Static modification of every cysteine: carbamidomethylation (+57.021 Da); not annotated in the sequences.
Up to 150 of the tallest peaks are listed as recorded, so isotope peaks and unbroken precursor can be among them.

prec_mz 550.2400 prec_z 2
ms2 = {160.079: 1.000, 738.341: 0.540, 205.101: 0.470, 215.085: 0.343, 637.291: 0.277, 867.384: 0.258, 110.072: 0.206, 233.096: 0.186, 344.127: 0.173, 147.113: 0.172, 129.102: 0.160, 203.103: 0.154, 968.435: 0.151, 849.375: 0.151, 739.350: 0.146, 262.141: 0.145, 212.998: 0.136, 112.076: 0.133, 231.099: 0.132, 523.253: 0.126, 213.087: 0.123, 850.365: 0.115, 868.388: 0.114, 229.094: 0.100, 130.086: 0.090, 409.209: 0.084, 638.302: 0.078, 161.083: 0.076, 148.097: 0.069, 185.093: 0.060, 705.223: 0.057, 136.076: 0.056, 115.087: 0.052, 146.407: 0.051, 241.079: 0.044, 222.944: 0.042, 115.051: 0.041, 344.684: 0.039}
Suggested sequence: MTETGGNFDK
Estimated probability: 0.99
PTMs: none; Molecular formula: C45H70N12O18S; Theoretical neutral mass: 1098.4652 Da; Error: +0.2 ppm; Matched intensity: 67%; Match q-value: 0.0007; Protein: 3-hydroxydecanoyl-[acyl-carrier-protein] dehydratase (fabA, P0A6Q4); Protein positions: 43-52; Species: Escherichia coli; Order not fixed by the main ion series: none
Fragment annotation:
mz,ion
115.051,int(GG)
129.102,y1-H2O
130.086,y1-NH3
147.113,y1
203.103,int(TE-CO)
205.101,a2
213.087,int(TE-H2O)
215.085,b2-H2O
229.094,int(GGN)
231.099,int(TE)
233.096,b2
262.141,y2
344.127,b3-H2O
409.209,y3
523.253,y4
637.291,y6
738.341,y7
739.350,y7 M+1
849.375,y8-H2O
850.365,y8-NH3
867.384,y8
868.388,y8 M+1
968.435,y9

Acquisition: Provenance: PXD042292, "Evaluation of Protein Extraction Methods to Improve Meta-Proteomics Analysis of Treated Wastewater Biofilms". The study compares protein extraction methods for metaproteomics of reclaimed water biofilms. Six methods (B-PER, RIPA, PreOmics, SDS, AllPrep, Urea) were tested on a mixed culture of four bacteria, and the best four were then applied to non-chlorinated and chlorinated treated wastewater effluent biofilms. Digested with trypsin. Tandem mass spectra were obtained on Q Exactive HF.